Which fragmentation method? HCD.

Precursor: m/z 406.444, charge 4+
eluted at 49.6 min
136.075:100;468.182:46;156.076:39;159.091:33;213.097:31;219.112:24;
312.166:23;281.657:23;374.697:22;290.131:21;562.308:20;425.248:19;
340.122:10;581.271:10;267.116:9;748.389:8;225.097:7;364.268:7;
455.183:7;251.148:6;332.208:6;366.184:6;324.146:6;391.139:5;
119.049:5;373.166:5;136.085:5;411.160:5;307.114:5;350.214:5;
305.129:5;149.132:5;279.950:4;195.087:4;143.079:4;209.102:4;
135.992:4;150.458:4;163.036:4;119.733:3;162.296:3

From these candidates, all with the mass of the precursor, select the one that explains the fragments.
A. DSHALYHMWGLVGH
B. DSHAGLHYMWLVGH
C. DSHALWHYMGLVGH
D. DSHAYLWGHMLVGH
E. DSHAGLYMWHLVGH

Answer: E

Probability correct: 99%
Annotated peaks:
y1	156.076
y2	213.097
y3	312.166
y4	425.248
y5	562.308
y5^2	281.657
y6	748.389
y6^2	374.697
b3	340.122
b4	411.160
b5	468.182
b6	581.271
y2-H2O	195.087
internal HA	209.102
internal SH	225.097
internal HL	251.148
internal WH	324.146
internal MWH	455.183
immonium Y	136.075
immonium W	159.091